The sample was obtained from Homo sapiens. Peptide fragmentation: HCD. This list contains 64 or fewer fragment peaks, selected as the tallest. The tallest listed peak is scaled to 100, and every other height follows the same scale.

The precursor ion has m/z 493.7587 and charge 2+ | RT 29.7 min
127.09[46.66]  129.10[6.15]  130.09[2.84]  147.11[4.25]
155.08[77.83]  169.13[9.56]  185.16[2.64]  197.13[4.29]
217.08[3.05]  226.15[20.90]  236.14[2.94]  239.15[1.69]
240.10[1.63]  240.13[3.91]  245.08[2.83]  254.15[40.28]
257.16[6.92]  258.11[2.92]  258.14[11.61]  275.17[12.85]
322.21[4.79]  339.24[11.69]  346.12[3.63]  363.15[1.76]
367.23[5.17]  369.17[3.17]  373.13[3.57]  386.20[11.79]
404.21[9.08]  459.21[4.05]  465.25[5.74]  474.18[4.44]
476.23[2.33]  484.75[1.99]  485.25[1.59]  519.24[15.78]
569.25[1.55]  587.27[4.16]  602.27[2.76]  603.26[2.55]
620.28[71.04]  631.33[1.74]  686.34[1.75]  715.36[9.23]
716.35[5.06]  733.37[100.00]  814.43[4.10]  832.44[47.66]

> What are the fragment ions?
{"127.09": "a(2)", "129.10": "y(1)-18", "130.09": "y(1)-17", "147.11": "y(1)", "155.08": "b(2)", "169.13": "int(PV-28)", "197.13": "int(PV)", "217.08": "int(TD)", "226.15": "a(3)", "236.14": "b(3)-18", "240.10": "int(EQ-18)", "245.08": "int(DE)", "254.15": "b(3)", "257.16": "y(2)-18", "258.11": "int(EQ)", "258.14": "y(2)-17", "275.17": "y(2)", "339.24": "a(4)", "346.12": "int(TDE)", "367.23": "b(4)", "373.13": "int(DEQ)", "386.20": "y(3)-18", "404.21": "y(3)", "459.21": "int(LTDE)", "465.25": "y(8)(2+)", "474.18": "int(TDEQ)", "484.75": "prec-18(2+)", "485.25": "prec-17(2+)", "519.24": "y(4)", "602.27": "y(5)-18", "603.26": "y(5)-17", "620.28": "y(5)", "715.36": "y(6)-18", "716.35": "y(6)-17", "733.37": "y(6)", "814.43": "y(7)-18", "832.44": "y(7)"}

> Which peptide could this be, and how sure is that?
GPVLTDEQK
Certainty: 99%